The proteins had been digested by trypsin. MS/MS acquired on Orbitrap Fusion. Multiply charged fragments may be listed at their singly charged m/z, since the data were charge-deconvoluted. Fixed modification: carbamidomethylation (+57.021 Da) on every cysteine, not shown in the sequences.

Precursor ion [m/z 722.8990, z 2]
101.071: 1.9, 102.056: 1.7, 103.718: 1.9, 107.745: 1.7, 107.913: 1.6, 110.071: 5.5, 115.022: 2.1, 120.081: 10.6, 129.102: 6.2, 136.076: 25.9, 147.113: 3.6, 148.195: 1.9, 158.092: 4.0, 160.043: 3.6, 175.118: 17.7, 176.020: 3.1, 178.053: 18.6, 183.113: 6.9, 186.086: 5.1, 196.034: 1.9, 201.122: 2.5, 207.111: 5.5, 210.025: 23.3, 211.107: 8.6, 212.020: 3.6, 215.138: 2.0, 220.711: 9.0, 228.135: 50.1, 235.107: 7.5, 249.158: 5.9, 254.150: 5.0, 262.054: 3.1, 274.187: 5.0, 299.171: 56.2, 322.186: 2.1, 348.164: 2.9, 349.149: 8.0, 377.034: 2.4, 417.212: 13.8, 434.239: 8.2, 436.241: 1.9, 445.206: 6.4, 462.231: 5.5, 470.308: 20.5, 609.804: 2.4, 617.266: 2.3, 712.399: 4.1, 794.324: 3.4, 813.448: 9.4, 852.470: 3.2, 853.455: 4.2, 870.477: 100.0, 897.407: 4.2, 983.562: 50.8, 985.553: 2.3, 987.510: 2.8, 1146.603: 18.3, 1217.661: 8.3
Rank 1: LNAYLGTNQPVVR
Estimated confidence: 99%
Modifications: none
Molecular formula: C64H105N19O19
Theoretical neutral mass: 1443.7834 Da
Error: +0.0 ppm
Cleavages seen: 8 of 12
Marked peaks: imm. Q = 101.07, imm. Y = 136.08, y1-NH3 = 158.09, y1 = 175.12, internal NA = 186.09, internal AY-CO = 207.11, b2-NH3 = 211.11, b2 = 228.14, internal AY = 235.11, y2 = 274.19, b3 = 299.17, internal NAY = 349.15, a4 = 434.24, b4-NH3 = 445.21, b4 = 462.23, y4 = 470.31, y7 = 813.45, y8-H2O = 852.47, y8-NH3 = 853.46, y8 = 870.48, y9 = 983.56, y11 = 1217.66